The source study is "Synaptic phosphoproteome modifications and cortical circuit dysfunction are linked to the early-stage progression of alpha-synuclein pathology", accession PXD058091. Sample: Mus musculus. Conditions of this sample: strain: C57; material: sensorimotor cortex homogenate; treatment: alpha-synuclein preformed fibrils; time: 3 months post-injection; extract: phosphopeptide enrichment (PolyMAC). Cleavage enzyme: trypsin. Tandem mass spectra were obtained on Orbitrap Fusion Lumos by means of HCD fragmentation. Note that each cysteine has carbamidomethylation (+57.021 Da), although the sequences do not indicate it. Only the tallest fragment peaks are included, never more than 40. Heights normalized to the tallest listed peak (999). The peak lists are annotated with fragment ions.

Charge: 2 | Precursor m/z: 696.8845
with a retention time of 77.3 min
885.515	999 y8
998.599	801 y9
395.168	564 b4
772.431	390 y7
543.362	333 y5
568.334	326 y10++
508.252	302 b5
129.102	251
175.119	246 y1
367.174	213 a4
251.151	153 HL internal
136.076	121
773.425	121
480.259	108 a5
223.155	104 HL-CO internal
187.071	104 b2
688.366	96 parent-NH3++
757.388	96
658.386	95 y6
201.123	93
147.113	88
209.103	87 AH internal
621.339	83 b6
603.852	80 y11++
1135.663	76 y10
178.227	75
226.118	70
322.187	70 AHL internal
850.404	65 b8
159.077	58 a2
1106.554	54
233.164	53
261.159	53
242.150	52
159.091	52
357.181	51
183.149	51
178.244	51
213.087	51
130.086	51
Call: DAAHLLNDALAIR
Probability correct: 0.99
Elemental formula: C60H101N19O19
Precursor error: +1.7 ppm
Bond coverage: 8 of 12
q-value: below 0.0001
Organism: Mus musculus